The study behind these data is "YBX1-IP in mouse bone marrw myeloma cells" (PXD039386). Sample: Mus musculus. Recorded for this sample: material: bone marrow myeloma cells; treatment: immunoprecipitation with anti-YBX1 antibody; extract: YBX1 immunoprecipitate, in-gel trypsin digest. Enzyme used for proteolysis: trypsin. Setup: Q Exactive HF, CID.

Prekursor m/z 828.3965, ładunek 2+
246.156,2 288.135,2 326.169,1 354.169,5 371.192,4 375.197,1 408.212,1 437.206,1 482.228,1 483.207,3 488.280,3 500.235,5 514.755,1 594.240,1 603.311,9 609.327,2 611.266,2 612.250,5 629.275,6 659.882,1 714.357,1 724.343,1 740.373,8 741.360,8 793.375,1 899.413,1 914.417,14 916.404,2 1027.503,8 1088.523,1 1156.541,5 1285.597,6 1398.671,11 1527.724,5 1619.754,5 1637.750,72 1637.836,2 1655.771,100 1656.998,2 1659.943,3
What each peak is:
mz,ion
246.156,y_2
375.197,y_3
488.280,y_4
603.311,y_5
740.373,y_6
914.417,y_7
1027.503,y_8
1156.541,y_9
1285.597,y_10
1398.671,y_11
1527.724,y_12
371.192,b_3
500.235,b_4
629.275,b_5
916.404,b_7
354.169,b_3-NH3
482.228,b_4-H2O
483.207,b_4-NH3
611.266,b_5-H2O
612.250,b_5-NH3
724.343,b_6-H2O
1655.771,prec
Assignment: QELEEIC(pam)HDLEAR
Assignment confidence: 90%
Mods: propionamide on C7 | Share of listed intensity explained: 65% | Source protein: Myosin-9 (Myh9, Q8VDD5) | Species: Mus musculus | Observed mass: 1654.778 Da